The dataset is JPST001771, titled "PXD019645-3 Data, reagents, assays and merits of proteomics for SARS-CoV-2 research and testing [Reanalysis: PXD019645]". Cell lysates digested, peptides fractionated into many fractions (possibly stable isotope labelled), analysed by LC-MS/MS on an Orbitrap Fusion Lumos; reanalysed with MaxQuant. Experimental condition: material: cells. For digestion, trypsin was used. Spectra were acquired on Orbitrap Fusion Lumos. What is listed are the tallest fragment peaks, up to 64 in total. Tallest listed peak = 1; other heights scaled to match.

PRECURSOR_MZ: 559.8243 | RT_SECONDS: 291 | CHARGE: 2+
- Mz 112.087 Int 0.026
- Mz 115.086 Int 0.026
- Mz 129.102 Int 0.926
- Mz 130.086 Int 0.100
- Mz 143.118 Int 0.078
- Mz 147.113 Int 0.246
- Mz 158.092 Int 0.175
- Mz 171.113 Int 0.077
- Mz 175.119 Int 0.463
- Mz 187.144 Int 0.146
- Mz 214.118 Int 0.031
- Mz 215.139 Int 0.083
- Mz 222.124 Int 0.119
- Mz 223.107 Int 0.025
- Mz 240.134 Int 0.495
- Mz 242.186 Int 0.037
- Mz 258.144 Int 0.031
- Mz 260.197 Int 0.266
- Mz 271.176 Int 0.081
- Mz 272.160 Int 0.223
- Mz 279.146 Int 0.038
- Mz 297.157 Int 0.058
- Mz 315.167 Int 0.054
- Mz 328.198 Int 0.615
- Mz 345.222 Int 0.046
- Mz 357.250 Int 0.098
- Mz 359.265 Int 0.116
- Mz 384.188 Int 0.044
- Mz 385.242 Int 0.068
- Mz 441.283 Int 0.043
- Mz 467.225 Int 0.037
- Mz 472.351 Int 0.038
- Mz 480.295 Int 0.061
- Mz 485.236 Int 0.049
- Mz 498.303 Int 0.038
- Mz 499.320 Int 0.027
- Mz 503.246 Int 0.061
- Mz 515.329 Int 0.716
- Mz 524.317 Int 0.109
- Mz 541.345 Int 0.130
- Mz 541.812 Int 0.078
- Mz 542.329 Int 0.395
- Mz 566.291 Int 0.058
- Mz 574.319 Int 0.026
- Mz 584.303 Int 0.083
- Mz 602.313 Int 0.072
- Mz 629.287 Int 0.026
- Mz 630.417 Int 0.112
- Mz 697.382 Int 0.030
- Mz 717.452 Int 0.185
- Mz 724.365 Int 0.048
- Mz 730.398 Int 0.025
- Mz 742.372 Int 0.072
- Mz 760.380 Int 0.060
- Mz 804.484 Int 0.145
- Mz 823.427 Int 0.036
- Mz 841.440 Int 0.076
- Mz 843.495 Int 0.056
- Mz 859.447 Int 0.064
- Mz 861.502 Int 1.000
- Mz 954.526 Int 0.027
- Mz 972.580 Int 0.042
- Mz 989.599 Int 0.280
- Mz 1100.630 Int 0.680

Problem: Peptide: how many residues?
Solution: 11 residues.

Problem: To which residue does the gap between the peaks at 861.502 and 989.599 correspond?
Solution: The spacing of 128.097 matches lysine (K), whose residue mass is 128.095.

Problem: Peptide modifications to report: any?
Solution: No modifications to list.

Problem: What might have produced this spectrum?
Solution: EKGSSASLVLK
Confidence in the match: secure

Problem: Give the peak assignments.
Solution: 129.102 y1-H2O, 130.086 y1-NH3, 147.113 y1, 240.134 b2-H2O, 242.186 y2-H2O, 258.144 b2, 260.197 y2, 272.160 int. ASL, 297.157 b3-H2O, 315.167 b3, 359.265 y3, 384.188 b4-H2O, 472.351 y4, 629.287 b7-H2O, 630.417 y6, 717.452 y7, 742.372 b8-H2O, 760.380 b8, 804.484 y8, 841.440 b9-H2O, 843.495 y9-H2O, 859.447 b9, 861.502 y9, 954.526 b10-H2O, 972.580 y10-NH3, 989.599 y10

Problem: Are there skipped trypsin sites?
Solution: Cleavage did not occur after K2; the total is 1.

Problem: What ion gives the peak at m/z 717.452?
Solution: At m/z 717.452 the ion is y7, which denotes the last 7 residues (SASLVLK), charge 1+.